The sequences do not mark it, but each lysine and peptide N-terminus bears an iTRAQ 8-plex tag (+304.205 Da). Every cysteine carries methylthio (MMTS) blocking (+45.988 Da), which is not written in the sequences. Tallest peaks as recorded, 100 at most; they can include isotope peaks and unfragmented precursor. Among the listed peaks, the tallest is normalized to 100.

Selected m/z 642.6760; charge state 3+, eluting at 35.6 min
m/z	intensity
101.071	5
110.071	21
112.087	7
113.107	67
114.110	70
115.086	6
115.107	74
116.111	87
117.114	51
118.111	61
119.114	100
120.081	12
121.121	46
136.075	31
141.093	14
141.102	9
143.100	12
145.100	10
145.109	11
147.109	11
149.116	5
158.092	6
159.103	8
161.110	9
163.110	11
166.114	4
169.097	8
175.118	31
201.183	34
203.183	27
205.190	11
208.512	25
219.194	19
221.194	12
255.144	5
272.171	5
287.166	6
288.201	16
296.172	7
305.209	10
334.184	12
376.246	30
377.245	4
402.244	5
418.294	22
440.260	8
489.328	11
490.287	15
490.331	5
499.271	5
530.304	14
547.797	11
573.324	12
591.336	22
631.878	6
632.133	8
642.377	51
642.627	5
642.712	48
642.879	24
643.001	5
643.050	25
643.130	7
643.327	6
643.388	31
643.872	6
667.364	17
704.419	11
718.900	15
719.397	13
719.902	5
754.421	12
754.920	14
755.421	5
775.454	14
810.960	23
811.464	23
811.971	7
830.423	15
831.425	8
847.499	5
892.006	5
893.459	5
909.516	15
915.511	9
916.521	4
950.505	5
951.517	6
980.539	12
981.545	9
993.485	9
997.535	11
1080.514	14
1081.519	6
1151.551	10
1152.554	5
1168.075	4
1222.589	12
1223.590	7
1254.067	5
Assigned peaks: 175.118 y1 +R | 402.244 y3 +VQ | 530.304 y4 +Q | 667.364 y5 +H | 334.184 y5++ | 830.423 y6 +Y | 993.485 y7 +Y | 1080.514 y8 +S | 1151.551 y9 +A | 1222.589 y10 +A | 376.246 b1 +A | 490.287 b2 +N | 591.336 b3 +T | 704.419 b4 +L | 775.454 b5 +A | 158.092 y1-NH3 | 573.324 b3-H2O | 915.511 b7-H2O | 101.071 imm(Q) | 110.071 imm(H) | 112.087 imm(R-NH3) | 136.075 imm(Y) | 305.209 tag ion | 113.107 tag reporter | 114.110 tag reporter | 115.107 tag reporter | 116.111 tag reporter | 117.114 tag reporter | 118.111 tag reporter | 119.114 tag reporter | 121.121 tag reporter | 831.425 y6 isotope | 916.521 b7-H2O isotope | 1081.519 y8 isotope | 1152.554 y9 isotope | 1223.590 y10 isotope
Hits:
1. ANTLAASYYHQVQR (very high)
Elemental formula: C78[13C]7H132N25[15N]O25; Error: -0.0 ppm; Intensity explained: 54%; Bond coverage: 12 of 13; Stretches of unproven order: V12-Q13

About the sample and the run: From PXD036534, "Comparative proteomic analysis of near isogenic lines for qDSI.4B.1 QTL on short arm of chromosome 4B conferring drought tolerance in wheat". Source organism: Triticum aestivum. Experimental condition: strain: near-isogenic line pair qDSI.4B.1-8; material: flag leaf; time: 7 days after anthesis; fraction: 8. Protease for the digest: trypsin. The experiment used Q Exactive HF as its mass spectrometer.